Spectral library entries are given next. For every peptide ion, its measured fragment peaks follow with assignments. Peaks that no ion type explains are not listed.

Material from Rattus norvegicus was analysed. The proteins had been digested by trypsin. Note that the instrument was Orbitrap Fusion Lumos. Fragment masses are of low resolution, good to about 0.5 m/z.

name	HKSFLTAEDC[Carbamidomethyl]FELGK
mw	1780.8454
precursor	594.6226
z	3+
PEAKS
299.22;0.29 = y3-H2O / 317.26;0.09 = y3
393.23;0.07 = b7++ / 428.30;0.11 = y4-H2O
435.02;0.07 = y7++ / 457.91;0.12 = b8++
515.48;0.23 = b9++ / 576.44;0.30 = y5-NH3 or y10-H2O++
585.62;1.00 = y10++ / 613.43;0.08 = b5
714.49;0.07 = b6 / 733.61;0.14 = b12++
753.44;0.13 = y6 / 754.44;0.08 = y6 M+1
790.16;0.23 = b13++ / 868.47;0.27 = y7
869.47;0.12 = y7 M+1 / 997.54;0.15 = y8
998.47;0.08 = y8 M+1 / 1068.54;0.08 = y9
Est. probability: 99%